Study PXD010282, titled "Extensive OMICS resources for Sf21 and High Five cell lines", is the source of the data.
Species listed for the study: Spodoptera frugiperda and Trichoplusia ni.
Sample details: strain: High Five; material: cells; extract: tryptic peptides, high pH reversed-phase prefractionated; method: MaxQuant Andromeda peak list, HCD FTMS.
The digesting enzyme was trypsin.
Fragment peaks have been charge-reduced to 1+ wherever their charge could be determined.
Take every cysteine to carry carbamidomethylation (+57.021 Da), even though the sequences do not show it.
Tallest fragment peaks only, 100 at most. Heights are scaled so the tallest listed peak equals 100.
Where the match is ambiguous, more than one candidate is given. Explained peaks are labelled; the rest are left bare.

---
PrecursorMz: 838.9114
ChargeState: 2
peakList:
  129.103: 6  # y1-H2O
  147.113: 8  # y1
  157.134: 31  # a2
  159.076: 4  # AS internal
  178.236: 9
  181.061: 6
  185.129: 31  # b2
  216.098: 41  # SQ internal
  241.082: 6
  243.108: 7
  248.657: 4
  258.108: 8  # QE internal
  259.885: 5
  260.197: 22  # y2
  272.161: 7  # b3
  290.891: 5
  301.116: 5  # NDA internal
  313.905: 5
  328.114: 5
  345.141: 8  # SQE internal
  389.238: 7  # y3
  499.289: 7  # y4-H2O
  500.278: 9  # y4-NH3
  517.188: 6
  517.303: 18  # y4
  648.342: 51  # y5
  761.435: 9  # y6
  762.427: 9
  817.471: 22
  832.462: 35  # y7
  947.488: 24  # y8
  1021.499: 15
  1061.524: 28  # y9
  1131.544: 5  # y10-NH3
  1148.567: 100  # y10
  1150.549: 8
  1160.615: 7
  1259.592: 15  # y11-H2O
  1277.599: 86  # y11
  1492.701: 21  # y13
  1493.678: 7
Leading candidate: IASQESNDALMQELK (0.99)
PTMs: none; Mass error: -0.3 ppm; Share of listed intensity explained: 82%; Bond coverage: 13 of 14; Species: Trichoplusia ni; Neutral mass: 1675.808 Da